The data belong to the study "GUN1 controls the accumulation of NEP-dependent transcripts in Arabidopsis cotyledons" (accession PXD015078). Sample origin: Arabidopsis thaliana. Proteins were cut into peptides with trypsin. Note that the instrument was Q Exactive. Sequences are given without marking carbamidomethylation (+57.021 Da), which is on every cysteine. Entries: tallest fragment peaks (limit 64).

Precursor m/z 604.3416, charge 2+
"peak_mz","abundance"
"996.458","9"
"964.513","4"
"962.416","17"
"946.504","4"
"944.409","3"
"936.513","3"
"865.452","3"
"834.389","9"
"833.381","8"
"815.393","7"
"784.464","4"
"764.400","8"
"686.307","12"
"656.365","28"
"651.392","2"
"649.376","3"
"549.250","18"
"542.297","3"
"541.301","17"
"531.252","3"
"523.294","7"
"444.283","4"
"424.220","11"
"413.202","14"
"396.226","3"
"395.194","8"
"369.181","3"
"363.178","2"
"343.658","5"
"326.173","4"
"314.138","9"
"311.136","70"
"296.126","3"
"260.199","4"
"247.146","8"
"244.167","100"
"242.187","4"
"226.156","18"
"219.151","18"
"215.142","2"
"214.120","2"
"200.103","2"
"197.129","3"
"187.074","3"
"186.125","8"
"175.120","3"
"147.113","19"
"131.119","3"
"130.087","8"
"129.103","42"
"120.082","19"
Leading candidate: [-17.0265]-QAQLKPDTVPK [high]
Formula: C54H90N14O17; Precursor mass error: +6.5 ppm; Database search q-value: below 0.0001; Protein's organism: Arabidopsis thaliana; Observed mass: 1206.669 Da
Peak assignments: y1-H2O+ (129.103), y1-NH3+ (130.087), y1+ (147.113), internal-VP (197.129), internal-AQ (200.103), y2-H2O+ (226.156), internal-LK (242.187), y2+ (244.167), internal-PDT-H2O (296.126), b3+ (311.136), internal-PDT (314.138), a4+ (396.226), internal-PDTV (413.202), b4+ (424.220), y4+ (444.283), y5-H2O+ (541.301), b6+ (649.376), y6+ (656.365), b7+ (764.400), y7+ (784.464), b8+ (865.452), b9-H2O+ (946.504), b9+ (964.513)